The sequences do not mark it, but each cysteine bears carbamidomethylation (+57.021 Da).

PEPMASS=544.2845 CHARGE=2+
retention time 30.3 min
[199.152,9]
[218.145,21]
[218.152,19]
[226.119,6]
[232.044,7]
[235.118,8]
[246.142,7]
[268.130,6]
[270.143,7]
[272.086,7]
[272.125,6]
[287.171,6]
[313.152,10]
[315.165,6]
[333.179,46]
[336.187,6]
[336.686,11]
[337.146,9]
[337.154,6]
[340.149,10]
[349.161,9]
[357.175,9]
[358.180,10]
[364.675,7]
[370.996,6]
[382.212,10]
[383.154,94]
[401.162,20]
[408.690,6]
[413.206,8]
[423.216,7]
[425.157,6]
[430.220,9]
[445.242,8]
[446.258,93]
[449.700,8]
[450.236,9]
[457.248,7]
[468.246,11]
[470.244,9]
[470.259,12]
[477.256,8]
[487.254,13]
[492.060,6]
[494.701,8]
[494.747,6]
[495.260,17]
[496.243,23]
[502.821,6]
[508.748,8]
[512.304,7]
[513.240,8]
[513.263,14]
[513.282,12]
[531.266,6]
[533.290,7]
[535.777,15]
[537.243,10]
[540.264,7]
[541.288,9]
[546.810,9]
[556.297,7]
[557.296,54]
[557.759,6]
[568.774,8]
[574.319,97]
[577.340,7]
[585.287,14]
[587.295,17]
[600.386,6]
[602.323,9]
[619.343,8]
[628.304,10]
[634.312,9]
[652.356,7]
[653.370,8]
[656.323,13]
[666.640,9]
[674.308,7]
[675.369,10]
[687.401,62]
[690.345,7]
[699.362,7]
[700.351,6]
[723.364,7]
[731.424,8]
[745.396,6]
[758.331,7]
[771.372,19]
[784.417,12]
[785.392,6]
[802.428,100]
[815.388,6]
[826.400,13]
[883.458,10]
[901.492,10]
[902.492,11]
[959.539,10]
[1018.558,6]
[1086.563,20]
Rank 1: EGVDLQIDAK
Probability correct: 0.99
Mods: none; Precursor mass error: -1.2 ppm; Explained intensity: 50%; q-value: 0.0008
Assigned peaks: 218.152 (y2), 268.130 (b3-H2O), 272.125 (int GVD), 315.165 (y3-H2O), 333.179 (y3), 357.175 (int DLQ), 383.154 (b4-H2O), 401.162 (b4), 446.258 (y4), 470.259 (int DLQI), 496.243 (b5-H2O), 535.777 (parent-NH3^2), 557.296 (y5-NH3), 574.319 (y5), 687.401 (y6), 784.417 (y7-H2O), 785.392 (y7-NH3), 802.428 (y7), 901.492 (y8), 902.492 (y8 M+1)

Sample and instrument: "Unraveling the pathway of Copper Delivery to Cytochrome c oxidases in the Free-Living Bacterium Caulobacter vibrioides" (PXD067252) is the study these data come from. The analysed material came from Caulobacter vibrioides NA1000. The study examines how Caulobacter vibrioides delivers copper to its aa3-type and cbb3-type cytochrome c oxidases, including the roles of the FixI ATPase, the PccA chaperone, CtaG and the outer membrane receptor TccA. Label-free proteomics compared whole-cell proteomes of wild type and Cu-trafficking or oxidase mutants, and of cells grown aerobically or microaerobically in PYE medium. The digest was prepared with trypsin. MS used: timsTOF Pro.